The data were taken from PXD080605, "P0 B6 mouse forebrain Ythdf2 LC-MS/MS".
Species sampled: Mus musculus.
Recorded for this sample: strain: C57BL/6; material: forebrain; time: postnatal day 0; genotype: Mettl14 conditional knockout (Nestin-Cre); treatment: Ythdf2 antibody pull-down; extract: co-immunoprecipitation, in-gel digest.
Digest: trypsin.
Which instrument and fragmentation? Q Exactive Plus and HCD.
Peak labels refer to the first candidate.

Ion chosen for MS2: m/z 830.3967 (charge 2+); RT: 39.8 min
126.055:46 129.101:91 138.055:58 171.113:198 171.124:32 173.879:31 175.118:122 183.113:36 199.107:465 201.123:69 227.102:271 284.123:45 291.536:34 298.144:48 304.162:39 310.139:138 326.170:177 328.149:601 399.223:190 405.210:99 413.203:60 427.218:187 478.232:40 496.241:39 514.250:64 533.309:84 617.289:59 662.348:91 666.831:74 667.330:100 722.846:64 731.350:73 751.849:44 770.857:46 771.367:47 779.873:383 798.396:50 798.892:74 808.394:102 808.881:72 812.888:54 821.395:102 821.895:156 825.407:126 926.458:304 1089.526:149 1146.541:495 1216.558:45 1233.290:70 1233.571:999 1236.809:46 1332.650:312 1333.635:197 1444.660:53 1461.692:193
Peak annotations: 171.113 a2; 175.118 y1; 199.107 b2; 227.102 int. PE; 304.162 y2; 310.139 b3-H2O; 326.170 int. PEV; 328.149 b3; 399.223 a4; 405.210 y3; 413.203 int. PEVS; 427.218 b4; 496.241 b5-H2O; 514.250 b5; 533.309 y4; 617.289 y10(2+); 662.348 y5; 666.831 y11(2+); 667.330 y11(2+) M+1; 722.846 y12-NH3(2+); 731.350 y12(2+); 770.857 y13-H2O(2+); 771.367 y13-NH3(2+); 779.873 y13(2+); 808.394 y6-NH3; 821.395 prec-H2O(2+); 821.895 prec-NH3(2+); 825.407 y6; 926.458 y7; 1089.526 y8; 1146.541 y9; 1216.558 y10-NH3; 1233.571 y10; 1332.650 y11; 1444.660 y12-NH3; 1461.692 y12
Likeliest peptide: TPEVSGYTYEKTER
P(correct): 99%
Monoisotopic mass: 1658.7788 Da
Cleavages seen: 13 of 13
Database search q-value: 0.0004
From protein: Microtubule-associated protein 1B (Map1b, P14873)
Position in protein: 1962-1975
Neutral mass: 1658.779 Da